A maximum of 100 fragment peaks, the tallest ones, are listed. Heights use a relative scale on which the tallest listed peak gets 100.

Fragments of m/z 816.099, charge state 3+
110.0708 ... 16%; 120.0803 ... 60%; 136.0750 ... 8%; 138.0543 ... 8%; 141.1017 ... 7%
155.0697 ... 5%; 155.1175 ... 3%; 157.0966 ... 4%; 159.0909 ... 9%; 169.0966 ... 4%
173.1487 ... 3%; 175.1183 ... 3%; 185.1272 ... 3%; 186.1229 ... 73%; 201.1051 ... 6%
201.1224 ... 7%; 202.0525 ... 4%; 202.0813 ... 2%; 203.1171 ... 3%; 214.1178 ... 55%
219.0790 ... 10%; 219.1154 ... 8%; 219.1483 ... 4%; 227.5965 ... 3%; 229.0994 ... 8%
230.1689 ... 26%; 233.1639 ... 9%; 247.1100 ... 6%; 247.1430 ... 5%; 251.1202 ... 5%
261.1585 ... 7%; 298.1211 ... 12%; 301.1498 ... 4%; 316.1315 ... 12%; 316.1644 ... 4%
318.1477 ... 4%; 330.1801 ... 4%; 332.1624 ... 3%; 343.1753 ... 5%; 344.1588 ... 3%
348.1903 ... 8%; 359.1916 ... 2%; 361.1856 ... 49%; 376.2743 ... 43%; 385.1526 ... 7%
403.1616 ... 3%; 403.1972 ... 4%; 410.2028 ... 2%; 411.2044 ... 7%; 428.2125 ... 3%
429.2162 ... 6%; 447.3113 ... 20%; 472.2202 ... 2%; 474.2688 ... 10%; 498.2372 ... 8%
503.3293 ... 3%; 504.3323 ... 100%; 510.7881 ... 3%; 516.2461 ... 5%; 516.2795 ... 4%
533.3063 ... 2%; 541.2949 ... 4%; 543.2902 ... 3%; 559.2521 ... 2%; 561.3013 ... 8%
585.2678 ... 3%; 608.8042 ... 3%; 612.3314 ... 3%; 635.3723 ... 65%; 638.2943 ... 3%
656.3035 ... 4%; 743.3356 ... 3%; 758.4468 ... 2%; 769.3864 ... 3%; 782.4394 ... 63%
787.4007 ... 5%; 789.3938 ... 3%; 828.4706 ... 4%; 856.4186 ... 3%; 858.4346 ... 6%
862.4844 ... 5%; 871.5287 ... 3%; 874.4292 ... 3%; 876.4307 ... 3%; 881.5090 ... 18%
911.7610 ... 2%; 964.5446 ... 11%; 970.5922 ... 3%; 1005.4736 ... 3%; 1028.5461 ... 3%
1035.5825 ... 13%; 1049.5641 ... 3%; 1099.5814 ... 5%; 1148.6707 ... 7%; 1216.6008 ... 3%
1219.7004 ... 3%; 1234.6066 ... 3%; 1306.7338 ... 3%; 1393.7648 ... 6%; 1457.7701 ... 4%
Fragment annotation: 120.0803 = immonium F, 185.1272 = AL internal, 186.1229 = a2, 201.1051 = PM-CO internal, 201.1224 = LS internal, 214.1178 = b2, 219.0790 = MS internal, 219.1154 = M[+15.9949]V-CO internal, 219.1483 = VF-CO internal, 229.0994 = PM internal, 230.1689 = whole tag, 233.1639 = FL-CO internal, 247.1100 = M[+15.9949]V internal, 247.1430 = VF internal, 261.1585 = FL internal, 298.1211 = SPM-H2O internal, 316.1315 = SPM internal, 318.1477 = AM[+15.9949]V internal, 330.1801 = FLS-H2O internal, 332.1624 = MSI internal, 343.1753 = b3-H2O, 344.1588 = b3-NH3, 348.1903 = FLS internal, 359.1916 = ISSA internal, 361.1856 = b3, 376.2743 = y1, 403.1616 = SPMS internal, 403.1972 = ALAM[+15.9949] internal, 429.2162 = LSPM internal, 447.3113 = y2, 474.2688 = b4, 504.3323 = y3, 516.2461 = PMSIS internal, 533.3063 = a5, 543.2902 = b5-H2O, 561.3013 = b5, 635.3723 = y4, 782.4394 = y5, 789.3938 = b7, 876.4307 = b8, 881.5090 = y6, 964.5446 = y7-CH4SO, 1028.5461 = y7, 1035.5825 = y8-CH4SO, 1099.5814 = y8, 1148.6707 = y9-CH4SO, 1216.6008 = b12-H2O, 1219.7004 = y10-CH4SO, 1234.6066 = b12, 1306.7338 = y11-CH4SO, 1393.7648 = y12-CH4SO, 1457.7701 = y12
Proposed peptide: NVFLSPMSISSALAM[+15.9949]VFMGAK[+229.1629]
Confidence: 0.99
Other contenders: none found
Modified residues: oxidation on M15 and a TMT 6/10/11-plex tag on K21 | Molecular formula: C107[13C]4H181N24[15N]O30S3 | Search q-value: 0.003

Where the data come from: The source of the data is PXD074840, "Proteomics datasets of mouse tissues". The biological material was derived from Mus musculus. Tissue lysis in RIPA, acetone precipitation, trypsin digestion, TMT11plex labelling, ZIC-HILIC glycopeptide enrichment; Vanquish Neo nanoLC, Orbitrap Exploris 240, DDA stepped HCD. Sample conditions: strain: C57BL/6N; sex: male and female mixed in TMT set. Digest: trypsin. The measurements used Orbitrap Exploris 240 as the mass spectrometer and HCD for fragmentation.